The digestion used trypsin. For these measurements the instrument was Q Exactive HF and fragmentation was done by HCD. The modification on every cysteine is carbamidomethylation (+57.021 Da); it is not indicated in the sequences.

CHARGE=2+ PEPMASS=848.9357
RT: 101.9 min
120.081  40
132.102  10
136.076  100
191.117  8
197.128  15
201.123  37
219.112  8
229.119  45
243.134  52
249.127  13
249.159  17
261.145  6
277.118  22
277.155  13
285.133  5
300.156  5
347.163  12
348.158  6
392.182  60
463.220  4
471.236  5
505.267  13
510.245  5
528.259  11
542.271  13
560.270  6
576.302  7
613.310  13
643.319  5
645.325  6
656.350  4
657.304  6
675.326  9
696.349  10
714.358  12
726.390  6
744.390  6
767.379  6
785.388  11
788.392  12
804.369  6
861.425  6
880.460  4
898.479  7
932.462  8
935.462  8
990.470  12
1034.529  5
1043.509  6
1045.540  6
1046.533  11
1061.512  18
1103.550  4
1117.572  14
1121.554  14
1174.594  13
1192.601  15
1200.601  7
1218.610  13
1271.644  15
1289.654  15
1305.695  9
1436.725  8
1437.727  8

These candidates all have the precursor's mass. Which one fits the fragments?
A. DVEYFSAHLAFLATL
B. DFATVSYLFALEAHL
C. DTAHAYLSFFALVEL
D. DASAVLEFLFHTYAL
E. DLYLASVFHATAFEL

E. Matched ions (b and y): 1 for A, 1 for B, 3 for C, 1 for D and 18 for E.

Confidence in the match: firm
Matched peaks: 136.08 is imm(Y); 392.18 is b3; 243.13 is y2-H2O; 229.12 is b2; 120.08 is imm(F); 201.12 is a2; 277.12 is internal FE; 249.16 is internal LY-CO; 1289.65 is b12; 1271.64 is b12-H2O; 1192.60 is y11; 1121.55 is y10; 1117.57 is b10; 1174.59 is y11-H2O; 505.27 is b4; 277.16 is internal LY; 1218.61 is b11; 788.39 is y7; 1046.53 is b9; 132.10 is y1; 1305.70 is y12; 1437.73 is b13 13C; 191.12 is internal AF-CO; 935.46 is y8; 219.11 is internal AF; 1436.73 is b13; 576.30 is b5; 1200.60 is b11-H2O; 348.16 is internal AFE; 261.15 is y2; 645.33 is b12^2; 744.39 is b7-H2O; 1034.53 is y9; 285.13 is internal FH; 471.24 is internal SVFH; 1103.55 is y10-H2O